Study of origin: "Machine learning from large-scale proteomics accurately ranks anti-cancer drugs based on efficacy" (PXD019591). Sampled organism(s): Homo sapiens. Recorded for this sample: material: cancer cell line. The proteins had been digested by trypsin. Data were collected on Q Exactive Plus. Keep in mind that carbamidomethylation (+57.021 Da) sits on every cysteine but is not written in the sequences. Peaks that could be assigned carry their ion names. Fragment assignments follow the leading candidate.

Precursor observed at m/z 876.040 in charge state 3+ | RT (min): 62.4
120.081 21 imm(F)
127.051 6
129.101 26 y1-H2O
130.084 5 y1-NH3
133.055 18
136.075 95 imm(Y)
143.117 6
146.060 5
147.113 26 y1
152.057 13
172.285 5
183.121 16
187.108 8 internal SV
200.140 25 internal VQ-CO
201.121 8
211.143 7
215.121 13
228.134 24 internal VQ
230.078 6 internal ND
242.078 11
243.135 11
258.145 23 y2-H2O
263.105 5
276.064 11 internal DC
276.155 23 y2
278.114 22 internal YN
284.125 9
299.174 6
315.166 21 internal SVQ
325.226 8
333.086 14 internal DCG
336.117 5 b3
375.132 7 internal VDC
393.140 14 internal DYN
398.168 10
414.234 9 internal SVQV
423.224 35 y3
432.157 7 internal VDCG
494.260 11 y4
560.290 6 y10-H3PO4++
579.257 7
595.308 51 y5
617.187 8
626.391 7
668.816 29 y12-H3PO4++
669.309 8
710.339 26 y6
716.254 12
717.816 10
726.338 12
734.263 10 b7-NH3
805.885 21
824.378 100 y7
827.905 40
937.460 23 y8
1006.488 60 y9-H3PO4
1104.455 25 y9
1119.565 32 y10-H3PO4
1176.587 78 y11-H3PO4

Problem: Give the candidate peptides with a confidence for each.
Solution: GDYNDSVQVVDCGLS[+79.9663]LNDTAFEK (very high, 99%)

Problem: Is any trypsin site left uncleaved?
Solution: Count: 0.

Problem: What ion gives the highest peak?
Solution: m/z 824.378 is identified as y7, representing the last 7 residues (NDTAFEK), charge 1+.

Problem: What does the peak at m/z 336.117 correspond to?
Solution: m/z 336.117, ion b3, the first 3 residues (GDY), charge 1+.